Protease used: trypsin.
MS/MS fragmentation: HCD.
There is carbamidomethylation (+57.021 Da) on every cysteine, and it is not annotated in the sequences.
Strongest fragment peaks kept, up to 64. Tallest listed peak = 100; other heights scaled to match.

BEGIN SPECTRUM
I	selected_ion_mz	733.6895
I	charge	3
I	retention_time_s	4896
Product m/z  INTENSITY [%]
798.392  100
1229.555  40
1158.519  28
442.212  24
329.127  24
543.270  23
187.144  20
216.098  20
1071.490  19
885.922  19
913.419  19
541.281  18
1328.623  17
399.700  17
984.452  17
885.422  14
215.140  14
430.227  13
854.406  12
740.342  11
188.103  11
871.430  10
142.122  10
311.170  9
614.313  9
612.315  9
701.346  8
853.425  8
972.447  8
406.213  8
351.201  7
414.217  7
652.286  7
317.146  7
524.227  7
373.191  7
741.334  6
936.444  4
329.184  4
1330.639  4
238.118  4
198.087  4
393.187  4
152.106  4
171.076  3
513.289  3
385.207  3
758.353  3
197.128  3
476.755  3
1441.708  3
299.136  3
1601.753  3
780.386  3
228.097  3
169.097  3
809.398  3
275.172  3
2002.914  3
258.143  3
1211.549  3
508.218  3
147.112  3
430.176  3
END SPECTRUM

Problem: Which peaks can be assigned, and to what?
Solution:
mz,ion
147.11,y1
275.17,y2
406.21,y3
543.27,y4
614.31,y5
701.35,y6
798.39,y7
399.70,y7(2+)
913.42,y8
984.45,y9
1071.49,y10
1158.52,y11
1229.56,y12
1328.62,y13
1441.71,y14
1601.75,y15
885.42,y17(2+)
215.14,b2
329.18,b3
430.23,b4
758.35,b7
871.43,b8
258.14,y2-NH3
780.39,y7-H2O
1211.55,y12-H2O
197.13,b2-H2O
311.17,b3-H2O
740.34,b7-H2O
741.33,b7-NH3
853.43,b8-H2O
854.41,b8-NH3
187.14,a2
169.10,PA internal
188.10,TN-CO internal
198.09,TN-H2O internal
216.10,TN internal
299.14,TNT-H2O internal
317.15,TNT internal
329.13,PAC internal
373.19,CLV internal
393.19,PSAH internal
430.18,TPAC internal
442.21,PACL internal
524.23,PSAHM internal
541.28,PACLV internal
612.32,PACLVA internal
652.29,PSAHMQ internal
885.92,y17(2+) 13C

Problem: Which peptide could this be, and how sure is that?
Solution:
1) LTNTPACLVASSADPSAHMQK (firm)

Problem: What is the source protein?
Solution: Chaperone protein HtpG (htpG, P61184, Bdellovibrio bacteriovorus), residues 525 to 545.

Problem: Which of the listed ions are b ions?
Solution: b2, b3, b4, b7 and b8.

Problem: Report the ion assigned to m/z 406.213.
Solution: m/z 406.213, ion y3, the last 3 residues (MQK), charge 1+.

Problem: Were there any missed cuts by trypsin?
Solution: Zero.